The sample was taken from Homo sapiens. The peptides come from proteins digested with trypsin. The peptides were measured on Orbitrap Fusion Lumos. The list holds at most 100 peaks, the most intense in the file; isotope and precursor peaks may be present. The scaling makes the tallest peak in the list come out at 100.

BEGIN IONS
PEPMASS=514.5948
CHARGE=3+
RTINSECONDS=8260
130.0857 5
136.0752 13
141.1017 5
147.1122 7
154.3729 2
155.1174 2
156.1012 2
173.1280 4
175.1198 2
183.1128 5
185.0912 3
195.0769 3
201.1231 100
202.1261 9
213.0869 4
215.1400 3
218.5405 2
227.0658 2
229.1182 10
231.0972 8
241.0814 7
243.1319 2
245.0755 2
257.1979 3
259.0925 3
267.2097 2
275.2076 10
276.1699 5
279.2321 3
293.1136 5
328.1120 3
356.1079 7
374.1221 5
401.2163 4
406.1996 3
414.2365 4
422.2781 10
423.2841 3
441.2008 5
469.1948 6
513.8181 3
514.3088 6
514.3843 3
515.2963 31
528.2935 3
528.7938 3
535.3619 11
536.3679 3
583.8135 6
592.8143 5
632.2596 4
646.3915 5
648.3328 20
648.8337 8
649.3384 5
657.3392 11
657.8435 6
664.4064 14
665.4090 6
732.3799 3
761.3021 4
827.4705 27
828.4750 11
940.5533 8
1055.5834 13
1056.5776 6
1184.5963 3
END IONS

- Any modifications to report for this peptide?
  No, nothing to report.

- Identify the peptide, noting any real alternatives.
  DLEEDLYELFKK, probability 0.99

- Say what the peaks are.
  m/z 147.1122: y1
m/z 275.2076: y2
m/z 422.2781: y3
m/z 535.3619: y4
m/z 664.4064: y5
m/z 827.4705: y6
m/z 414.2365: y6^2
m/z 940.5533: y7
m/z 1055.5834: y8
m/z 528.2935: y8^2
m/z 592.8143: y9^2
m/z 657.3392: y10^2
m/z 229.1182: b2
m/z 130.0857: y1-17
m/z 257.1979: y2-18
m/z 646.3915: y5-18
m/z 583.8135: y9-18^2
m/z 648.3328: y10-18^2
m/z 469.1948: b4-18
m/z 201.1231: a2
m/z 227.0658: internal ED-18
m/z 231.0972: internal EE-28
m/z 241.0814: internal EE-18
m/z 245.0755: internal ED
m/z 259.0925: internal EE
m/z 276.1699: internal FK
m/z 293.1136: internal YE
m/z 356.1079: internal EED-18
m/z 374.1221: internal EED
m/z 406.1996: internal LYE
m/z 136.0752: immonium Y
m/z 202.1261: a2+i
m/z 423.2841: y3+i
m/z 528.7938: y8^2+i
m/z 536.3679: y4+i
m/z 648.8337: y10-18^2+i
m/z 649.3384: y10-18^2+2i
m/z 657.8435: y10^2+i
m/z 665.4090: y5+i
m/z 828.4750: y6+i
m/z 1056.5776: y8+i

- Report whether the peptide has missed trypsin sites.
  Yes: after K11 (1 in all).